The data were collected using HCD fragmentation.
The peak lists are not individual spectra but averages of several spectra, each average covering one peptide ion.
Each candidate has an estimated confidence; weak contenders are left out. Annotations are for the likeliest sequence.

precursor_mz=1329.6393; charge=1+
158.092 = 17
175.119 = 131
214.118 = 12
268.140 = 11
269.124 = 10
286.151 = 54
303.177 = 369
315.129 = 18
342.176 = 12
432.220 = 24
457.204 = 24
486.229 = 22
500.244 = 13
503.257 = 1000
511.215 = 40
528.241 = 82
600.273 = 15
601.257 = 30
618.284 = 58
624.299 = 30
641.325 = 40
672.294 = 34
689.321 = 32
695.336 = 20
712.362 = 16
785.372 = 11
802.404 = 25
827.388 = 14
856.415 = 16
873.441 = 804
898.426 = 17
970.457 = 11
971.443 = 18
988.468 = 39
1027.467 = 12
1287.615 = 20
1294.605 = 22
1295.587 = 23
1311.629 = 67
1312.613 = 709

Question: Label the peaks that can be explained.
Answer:
mz,ion
503.257,y4
873.441,y8
1312.613,parent-NH3
303.177,y2
175.119,y1
528.241,b5
1311.629,parent-H2O
618.284,y5
641.325,b6
988.468,y9
672.294,y6-NH3
689.321,y6
624.299,b6-NH3
802.404,y7
432.220,y3
457.204,b4
695.336,b7-NH3
315.129,int QDA
971.443,y9-NH3
898.426,b9
856.415,y8-NH3
712.362,b7
827.388,b8
500.244,a5
1027.467,b10
342.176,b3
214.118,b2
785.372,y7-NH3
970.457,y9-H2O

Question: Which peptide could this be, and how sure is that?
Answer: NVQDAIADAEQR [99%]